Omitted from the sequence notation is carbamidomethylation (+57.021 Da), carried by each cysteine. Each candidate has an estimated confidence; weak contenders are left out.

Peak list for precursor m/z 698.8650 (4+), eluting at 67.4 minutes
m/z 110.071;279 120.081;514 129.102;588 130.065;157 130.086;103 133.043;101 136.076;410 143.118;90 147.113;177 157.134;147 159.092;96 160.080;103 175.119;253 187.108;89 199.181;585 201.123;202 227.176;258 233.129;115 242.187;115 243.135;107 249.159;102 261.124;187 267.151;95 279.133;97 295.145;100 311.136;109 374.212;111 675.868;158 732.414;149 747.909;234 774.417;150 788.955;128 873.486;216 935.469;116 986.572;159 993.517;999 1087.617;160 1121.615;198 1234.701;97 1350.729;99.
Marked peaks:
- 147.113: y1 +K
- 1350.729: y11
- 675.868: y11^2
- 732.414: y12^2 +I
- 788.955: y13^2 +L
- 129.102: y1-H2O
- 130.086: y1-NH3
- 873.486: y15-NH3^2
- 311.136: b3-H2O
- 133.043: immonium C(cam)
- 136.076: immonium Y
Suggested sequence: EAQALCDELSVLIGEQYLKDELKK
Posterior probability: 60%
Competing matches: n/a

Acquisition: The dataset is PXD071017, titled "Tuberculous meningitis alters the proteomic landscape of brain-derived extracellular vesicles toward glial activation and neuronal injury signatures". The sample material stems from Oryctolagus cuniculus. The sample: material: brain-derived extracellular vesicles. The proteins had been digested by trypsin. Recorded on Orbitrap Exploris 240.